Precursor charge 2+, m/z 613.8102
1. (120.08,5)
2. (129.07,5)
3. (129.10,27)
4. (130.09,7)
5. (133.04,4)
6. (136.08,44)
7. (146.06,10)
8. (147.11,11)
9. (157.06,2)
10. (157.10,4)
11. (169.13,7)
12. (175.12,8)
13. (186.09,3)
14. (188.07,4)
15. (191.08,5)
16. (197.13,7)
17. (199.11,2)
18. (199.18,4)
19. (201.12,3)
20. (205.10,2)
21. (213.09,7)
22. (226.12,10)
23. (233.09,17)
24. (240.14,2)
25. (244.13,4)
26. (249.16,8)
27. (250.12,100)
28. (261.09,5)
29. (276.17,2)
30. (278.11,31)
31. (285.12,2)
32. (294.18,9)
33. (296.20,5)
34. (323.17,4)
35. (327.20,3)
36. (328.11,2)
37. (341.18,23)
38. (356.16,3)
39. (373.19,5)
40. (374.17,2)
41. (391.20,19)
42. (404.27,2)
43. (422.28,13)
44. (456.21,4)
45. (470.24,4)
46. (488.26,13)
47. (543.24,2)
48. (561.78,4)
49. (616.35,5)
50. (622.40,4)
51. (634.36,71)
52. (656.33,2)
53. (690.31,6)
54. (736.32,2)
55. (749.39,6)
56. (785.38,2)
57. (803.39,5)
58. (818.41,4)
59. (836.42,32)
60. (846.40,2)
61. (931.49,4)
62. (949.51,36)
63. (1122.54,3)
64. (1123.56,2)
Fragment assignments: 147.11 y1; 294.18 y2; 422.28 y3; 634.36 y5; 749.39 y6; 836.42 y7; 949.51 y8; 278.11 b2; 391.20 b3; 690.31 b6; 129.10 y1-H2O; 130.09 y1-NH3; 276.17 y2-H2O; 404.27 y3-H2O; 616.35 y5-H2O; 818.41 y7-H2O; 931.49 y8-H2O; 261.09 b2-NH3; 373.19 b3-H2O; 374.17 b3-NH3; 250.12 a2; 201.12 internal LS; 213.09 internal DP; 244.13 internal DK; 341.18 internal PDK; 456.21 internal DPDK; 488.26 internal PDKF; 120.08 immonium F; 136.08 immonium Y
Leading candidate: NYLSDPDKFK (99%)
Elemental formula: C56H83N13O18
Calculated monoisotopic mass: 1225.5979 Da
Cleavages seen: 8 of 9
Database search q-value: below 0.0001
Protein match: Glycolipid transfer protein 1 (GLTP1, O22797)
Protein positions: 63-72
Organism: Arabidopsis thaliana
Residues the ladder does not order: N1-Y2

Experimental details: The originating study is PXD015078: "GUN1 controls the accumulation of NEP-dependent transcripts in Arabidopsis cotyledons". Material from Arabidopsis thaliana was analysed. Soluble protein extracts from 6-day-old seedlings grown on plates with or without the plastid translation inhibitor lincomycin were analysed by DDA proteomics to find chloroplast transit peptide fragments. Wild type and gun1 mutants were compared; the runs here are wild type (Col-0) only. Conditions of this sample: strain: Col-0; genotype: wild type; material: seedlings (cotyledons); treatment: lincomycin; time: 6 days after sowing; extract: soluble protein fraction. The enzyme used for digestion was trypsin. Instrument for these spectra: Q Exactive.